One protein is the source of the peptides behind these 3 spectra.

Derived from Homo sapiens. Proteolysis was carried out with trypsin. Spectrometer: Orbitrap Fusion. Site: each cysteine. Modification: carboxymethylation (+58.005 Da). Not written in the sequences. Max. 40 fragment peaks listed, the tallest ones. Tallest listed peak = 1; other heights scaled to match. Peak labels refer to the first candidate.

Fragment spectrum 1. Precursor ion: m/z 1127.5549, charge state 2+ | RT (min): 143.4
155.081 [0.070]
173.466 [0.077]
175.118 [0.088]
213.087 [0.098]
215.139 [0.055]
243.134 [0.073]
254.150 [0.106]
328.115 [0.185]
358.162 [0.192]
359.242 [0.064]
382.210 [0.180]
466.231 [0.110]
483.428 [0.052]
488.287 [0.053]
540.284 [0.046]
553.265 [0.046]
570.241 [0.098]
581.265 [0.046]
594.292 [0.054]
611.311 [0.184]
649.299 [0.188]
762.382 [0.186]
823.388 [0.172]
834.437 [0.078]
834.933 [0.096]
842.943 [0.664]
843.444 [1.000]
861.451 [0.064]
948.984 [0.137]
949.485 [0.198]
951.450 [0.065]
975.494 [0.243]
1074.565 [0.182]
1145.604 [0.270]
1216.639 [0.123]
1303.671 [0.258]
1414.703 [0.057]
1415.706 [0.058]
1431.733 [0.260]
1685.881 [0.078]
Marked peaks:
155.081 → internal-PG
175.118 → y1
213.087 → internal-DP
215.139 → a2
243.134 → b2
254.150 → internal-PGV
328.115 → internal-DPD
358.162 → b3
359.242 → y3
382.210 → internal-PGVQ
466.231 → internal-PDPGV
488.287 → y4
570.241 → b5
594.292 → internal-PDPGVQ
649.299 → y5
762.382 → y6
823.388 → b8
834.437 → y16-NH3²⁺
834.933 → y16-NH3²⁺ iso1
842.943 → y16²⁺
843.444 → y7-H2O
861.451 → y7
948.984 → y18²⁺
949.485 → y18²⁺ iso1
951.450 → b9
975.494 → y8
1074.565 → y9
1145.604 → y10
1216.639 → y11
1303.671 → y12
1414.703 → y13-NH3
1415.706 → y13-NH3 iso1
1431.733 → y13
First choice: LEDPDPGVQSAAVNVICELAR
ID confidence: near certain

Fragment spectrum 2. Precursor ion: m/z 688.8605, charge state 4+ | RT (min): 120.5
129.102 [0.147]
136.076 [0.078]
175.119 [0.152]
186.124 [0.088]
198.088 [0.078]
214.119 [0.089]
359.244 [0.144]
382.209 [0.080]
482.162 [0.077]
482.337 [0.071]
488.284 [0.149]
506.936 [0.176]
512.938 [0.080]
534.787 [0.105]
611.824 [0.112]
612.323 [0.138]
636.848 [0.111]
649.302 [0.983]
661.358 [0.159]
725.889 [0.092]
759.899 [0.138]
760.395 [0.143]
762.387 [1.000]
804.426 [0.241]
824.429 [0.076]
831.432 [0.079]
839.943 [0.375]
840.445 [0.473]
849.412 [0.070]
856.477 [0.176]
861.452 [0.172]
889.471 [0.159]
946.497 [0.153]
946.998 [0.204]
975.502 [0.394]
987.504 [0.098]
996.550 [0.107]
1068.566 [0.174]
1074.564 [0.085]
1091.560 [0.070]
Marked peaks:
175.119 → y1
186.124 → internal-VN-CO
214.119 → internal-VN
359.244 → y3
382.209 → internal-PGVQ
488.284 → y4
512.938 → b14³⁺
534.787 → b9²⁺
611.824 → b11²⁺
612.323 → b11²⁺ iso1
649.302 → y5
661.358 → b12²⁺
759.899 → b14-H2O²⁺
760.395 → b14-NH3²⁺
762.387 → y6
804.426 → b15²⁺
831.432 → b16-NH3²⁺
839.943 → b16²⁺
840.445 → b16²⁺ iso1
856.477 → b7
861.452 → y7
889.471 → b17²⁺
946.497 → b18²⁺
946.998 → b18²⁺ iso1
975.502 → y8
987.504 → b19-NH3²⁺
1068.566 → b9
1074.564 → y9
First choice: LKEKLEDPDPGVQSAAVNVICELAR
ID confidence: near certain

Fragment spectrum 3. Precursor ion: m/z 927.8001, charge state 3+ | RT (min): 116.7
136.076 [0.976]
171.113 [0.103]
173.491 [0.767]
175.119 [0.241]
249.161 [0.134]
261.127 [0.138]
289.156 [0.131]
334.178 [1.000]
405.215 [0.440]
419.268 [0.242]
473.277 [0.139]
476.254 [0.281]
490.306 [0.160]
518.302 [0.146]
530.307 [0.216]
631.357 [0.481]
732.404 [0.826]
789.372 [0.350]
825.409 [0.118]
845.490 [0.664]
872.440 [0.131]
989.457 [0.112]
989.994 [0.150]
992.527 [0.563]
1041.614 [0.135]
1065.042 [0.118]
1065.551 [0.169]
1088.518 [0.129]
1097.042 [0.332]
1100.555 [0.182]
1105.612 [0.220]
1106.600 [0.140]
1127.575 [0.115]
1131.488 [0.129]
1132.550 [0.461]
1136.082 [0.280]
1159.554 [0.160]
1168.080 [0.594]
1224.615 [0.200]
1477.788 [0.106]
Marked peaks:
136.076 → Imm-Y
171.113 → b2
175.119 → y1
261.127 → internal-IM[Oxidation]
334.178 → b3
405.215 → internal-GYLA
490.306 → a5
518.302 → b5
530.307 → y4
631.357 → y5
732.404 → y6
789.372 → b15²⁺
845.490 → y7
872.440 → y15²⁺
992.527 → y8
1041.614 → y9-CH4SO
1065.042 → y19-CH4SO²⁺
1065.551 → y19-CH4SO²⁺ iso1
1088.518 → y19-NH3²⁺
1097.042 → y19²⁺
1100.555 → y20-CH4SO²⁺
1105.612 → y9
1132.550 → y20²⁺
1136.082 → y21-CH4SO²⁺
1159.554 → y21-NH3²⁺
1168.080 → y21²⁺
1224.615 → y22²⁺
1477.788 → y13
First choice: IGYLAASQSFHEGTDVIM[Oxidation]LTTNQIR
ID confidence: near certain

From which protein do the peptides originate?
AP-3 complex subunit delta-1 (AP3D1, O14617).

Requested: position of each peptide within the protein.
IGYLAASQSFHEGTDVIMLTTNQIR (93-117), LKEKLEDPDPGVQSAAVNVICELAR (188-212), LEDPDPGVQSAAVNVICELAR (192-212).

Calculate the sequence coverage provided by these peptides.
Coverage = 50/1153 residues = 4%.